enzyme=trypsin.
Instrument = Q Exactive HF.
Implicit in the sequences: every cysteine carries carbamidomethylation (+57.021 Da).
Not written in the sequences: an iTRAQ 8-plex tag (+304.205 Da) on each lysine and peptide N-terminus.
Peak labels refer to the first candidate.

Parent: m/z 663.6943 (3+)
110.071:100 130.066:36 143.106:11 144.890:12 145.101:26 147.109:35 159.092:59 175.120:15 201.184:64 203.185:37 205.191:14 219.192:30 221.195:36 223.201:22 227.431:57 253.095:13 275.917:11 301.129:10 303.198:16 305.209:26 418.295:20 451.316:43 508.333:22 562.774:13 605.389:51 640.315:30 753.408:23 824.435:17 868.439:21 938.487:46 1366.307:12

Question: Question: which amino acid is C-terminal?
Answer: Lysine [K].

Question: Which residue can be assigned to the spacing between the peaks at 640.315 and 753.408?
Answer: Here the gap is 113.093, a match for leucine or isoleucine (L/I) with its residue mass of 113.084.

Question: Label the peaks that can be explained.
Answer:
ion	m/z
W immonium	159.092
y_3++	303.198
tag ion	305.209
y_1	451.316
y_2	508.333
y_3	605.389
b_3	640.315
b_4	753.408
b_5	824.435
b_6	938.487

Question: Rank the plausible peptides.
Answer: {"YGDLANWM(ox)IPGK": 0.99}

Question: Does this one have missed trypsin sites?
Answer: Zero missed sites.